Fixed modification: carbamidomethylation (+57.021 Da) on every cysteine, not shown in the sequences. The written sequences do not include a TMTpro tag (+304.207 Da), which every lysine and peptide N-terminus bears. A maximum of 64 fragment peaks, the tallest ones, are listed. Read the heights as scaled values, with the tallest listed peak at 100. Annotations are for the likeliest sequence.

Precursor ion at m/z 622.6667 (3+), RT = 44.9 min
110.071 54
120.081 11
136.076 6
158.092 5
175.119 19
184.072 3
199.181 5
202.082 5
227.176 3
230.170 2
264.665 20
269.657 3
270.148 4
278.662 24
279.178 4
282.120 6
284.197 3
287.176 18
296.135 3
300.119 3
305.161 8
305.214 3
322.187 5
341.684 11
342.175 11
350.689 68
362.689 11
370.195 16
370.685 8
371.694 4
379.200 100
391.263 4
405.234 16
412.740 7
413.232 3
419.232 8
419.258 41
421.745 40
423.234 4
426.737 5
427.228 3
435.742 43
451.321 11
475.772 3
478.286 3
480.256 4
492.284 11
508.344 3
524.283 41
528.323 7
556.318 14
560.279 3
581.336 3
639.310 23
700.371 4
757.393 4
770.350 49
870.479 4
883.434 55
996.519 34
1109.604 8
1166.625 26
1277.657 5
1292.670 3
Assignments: -
Matches: none found
Neutral mass: 1864.978 Da

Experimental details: The sample originates from Mus musculus. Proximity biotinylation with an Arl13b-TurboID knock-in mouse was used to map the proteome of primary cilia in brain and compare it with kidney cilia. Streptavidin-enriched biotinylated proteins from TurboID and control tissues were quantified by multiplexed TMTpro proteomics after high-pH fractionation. enzyme=trypsin. Fragmentation mode: HCD.